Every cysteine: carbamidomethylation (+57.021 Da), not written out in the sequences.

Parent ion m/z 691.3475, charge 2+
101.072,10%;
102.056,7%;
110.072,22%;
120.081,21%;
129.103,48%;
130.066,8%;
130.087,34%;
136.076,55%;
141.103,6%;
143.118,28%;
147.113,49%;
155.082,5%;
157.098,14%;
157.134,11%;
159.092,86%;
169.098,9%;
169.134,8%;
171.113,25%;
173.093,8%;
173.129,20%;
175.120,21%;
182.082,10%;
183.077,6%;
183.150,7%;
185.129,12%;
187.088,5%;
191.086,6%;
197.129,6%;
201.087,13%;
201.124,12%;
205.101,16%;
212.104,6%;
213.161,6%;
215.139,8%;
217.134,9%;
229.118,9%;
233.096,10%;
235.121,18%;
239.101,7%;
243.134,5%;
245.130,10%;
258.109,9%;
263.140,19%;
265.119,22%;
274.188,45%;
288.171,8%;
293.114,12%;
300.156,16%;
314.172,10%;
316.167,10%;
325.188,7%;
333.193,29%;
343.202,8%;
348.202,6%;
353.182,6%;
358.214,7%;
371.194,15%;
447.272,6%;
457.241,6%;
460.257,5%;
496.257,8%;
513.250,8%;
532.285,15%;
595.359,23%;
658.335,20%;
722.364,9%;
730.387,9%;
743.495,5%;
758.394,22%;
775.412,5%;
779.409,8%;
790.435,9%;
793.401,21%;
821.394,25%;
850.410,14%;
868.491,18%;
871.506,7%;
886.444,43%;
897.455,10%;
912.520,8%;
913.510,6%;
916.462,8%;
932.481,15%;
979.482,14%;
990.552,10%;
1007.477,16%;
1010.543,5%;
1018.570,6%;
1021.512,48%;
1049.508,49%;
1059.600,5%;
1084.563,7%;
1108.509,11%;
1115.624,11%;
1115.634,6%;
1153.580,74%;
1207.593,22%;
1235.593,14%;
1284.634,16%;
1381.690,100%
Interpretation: LDFRPEQYWK
ID confidence: 99%
Modifications: none
Molecular formula: C66H92N16O17
Calculated mass: 1380.6826 Da
Share of listed intensity explained: 48%
Bond coverage: 6 of 9
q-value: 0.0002
Taxon: Streptomyces rimosus
Marked peaks: 147.113: y1+, 333.193: y2+, 496.257: y3+, 850.410: y6+, 1153.580: y8+, 229.118: b2+, 532.285: b4+, 758.394: b6+, 886.444: b7+, 1049.508: b8+, 1235.593: b9+, 129.103: y1-H2O+, 130.087: y1-NH3+, 316.167: y2-NH3+, 201.124: a2+, 730.387: a6+, 1021.512: a8+, 1207.593: a9+, 1381.690: p+, 101.072: imm Q, 102.056: imm E, 120.081: imm F, 136.076: imm Y, 159.092: imm W

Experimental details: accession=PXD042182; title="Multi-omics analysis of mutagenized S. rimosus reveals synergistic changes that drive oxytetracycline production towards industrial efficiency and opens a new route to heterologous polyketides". The specimen is from Streptomyces rimosus subsp. rimosus. The sample: material: cells. Protein cleavage by trypsin. Recorded on Q Exactive HF. Note that fragments of known charge are reported as if singly charged.